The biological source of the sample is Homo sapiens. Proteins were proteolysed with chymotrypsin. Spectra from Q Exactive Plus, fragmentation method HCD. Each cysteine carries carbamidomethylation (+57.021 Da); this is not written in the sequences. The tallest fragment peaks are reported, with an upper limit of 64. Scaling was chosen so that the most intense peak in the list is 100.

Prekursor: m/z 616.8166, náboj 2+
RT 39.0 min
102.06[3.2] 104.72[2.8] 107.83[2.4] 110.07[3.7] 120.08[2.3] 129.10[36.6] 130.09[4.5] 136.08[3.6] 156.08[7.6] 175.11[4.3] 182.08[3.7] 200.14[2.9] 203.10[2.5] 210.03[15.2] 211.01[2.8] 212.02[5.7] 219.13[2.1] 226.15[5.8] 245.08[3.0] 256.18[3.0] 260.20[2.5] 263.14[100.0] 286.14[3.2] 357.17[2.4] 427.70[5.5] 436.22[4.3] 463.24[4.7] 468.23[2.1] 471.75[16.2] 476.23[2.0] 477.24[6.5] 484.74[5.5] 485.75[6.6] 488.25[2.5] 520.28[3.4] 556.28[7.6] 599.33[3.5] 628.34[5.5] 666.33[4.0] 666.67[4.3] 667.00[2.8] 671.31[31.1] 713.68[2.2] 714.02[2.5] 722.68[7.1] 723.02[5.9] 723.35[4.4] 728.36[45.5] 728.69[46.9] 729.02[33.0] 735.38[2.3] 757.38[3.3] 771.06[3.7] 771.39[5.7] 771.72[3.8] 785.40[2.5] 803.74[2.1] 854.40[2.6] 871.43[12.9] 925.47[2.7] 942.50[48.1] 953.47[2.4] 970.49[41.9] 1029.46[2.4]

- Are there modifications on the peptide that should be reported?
  No, none.

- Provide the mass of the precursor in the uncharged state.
  1231.619 Da, obtained as 2 × (m/z − 1.00728).

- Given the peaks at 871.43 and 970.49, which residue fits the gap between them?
  Here the gap is 99.06, a match for valine (V) with its residue mass of 99.07.

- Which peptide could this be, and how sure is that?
  1. RVKEDENVPF [high]

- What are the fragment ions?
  {"y2 +PF": 263.14, "b2 +RV": 256.18, "b5 +KED": 628.34, "b6 +E": 757.38, "b7 +N": 871.43, "b7(2+)": 436.22, "b8 +V": 970.49, "b8(2+)": 485.75, "b7-NH3": 854.40, "b7-NH3(2+)": 427.70, "b8-NH3": 953.47, "b8-NH3(2+)": 477.24, "a8": 942.50, "immonium E": 102.06, "immonium F": 120.08}

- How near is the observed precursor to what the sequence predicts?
  Error -0.9 ppm vs. calculated m/z 616.8171.

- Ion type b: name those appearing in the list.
  b2, b5, b6, b7 and b8.